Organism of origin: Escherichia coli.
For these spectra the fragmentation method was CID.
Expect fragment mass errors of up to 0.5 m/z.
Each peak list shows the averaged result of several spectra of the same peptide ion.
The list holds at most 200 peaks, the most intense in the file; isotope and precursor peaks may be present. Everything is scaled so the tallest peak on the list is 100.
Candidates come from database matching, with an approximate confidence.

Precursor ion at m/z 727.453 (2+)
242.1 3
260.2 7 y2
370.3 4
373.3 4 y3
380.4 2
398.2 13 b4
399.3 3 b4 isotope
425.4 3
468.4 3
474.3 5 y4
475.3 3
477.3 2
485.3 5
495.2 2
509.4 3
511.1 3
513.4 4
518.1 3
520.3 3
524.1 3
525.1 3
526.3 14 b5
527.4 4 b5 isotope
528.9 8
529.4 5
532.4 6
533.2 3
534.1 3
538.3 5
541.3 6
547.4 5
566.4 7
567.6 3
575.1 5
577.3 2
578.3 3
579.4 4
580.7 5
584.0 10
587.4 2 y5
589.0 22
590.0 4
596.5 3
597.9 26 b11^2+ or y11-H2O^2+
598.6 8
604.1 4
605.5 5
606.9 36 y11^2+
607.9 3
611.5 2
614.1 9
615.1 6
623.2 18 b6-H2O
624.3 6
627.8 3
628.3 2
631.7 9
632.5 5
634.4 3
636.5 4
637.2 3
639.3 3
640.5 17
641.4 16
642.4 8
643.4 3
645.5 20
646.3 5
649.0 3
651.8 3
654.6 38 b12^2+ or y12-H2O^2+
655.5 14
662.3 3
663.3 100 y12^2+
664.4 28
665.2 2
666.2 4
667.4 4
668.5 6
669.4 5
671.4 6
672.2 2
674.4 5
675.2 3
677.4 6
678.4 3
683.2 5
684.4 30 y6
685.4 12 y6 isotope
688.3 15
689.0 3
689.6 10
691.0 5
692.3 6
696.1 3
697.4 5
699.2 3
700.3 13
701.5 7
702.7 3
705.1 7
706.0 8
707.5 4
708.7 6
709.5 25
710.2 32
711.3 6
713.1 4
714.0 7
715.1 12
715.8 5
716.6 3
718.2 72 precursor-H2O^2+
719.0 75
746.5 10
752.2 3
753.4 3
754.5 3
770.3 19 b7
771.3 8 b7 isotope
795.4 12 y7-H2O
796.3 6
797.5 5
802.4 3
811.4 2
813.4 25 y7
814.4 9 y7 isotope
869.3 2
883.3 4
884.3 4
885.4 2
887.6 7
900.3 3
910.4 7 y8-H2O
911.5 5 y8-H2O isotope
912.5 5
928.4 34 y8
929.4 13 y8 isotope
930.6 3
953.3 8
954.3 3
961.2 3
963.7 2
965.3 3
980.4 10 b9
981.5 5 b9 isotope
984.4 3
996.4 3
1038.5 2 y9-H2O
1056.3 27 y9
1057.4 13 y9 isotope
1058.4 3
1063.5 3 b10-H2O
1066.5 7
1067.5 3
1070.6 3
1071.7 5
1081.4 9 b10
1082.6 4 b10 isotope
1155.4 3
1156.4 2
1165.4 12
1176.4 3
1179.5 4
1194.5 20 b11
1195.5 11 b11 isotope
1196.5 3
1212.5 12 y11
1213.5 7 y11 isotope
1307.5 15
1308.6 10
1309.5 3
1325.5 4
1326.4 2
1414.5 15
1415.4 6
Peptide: KLGVKDEPLTLLK
Confidence: 99%
Modified residues: none | Source protein: Uncharacterized protein YkgE (ykgE, P77252) | Position in protein: 143-155 | Species: Escherichia coli | Stretches of unproven order: G3-V4, L12-K13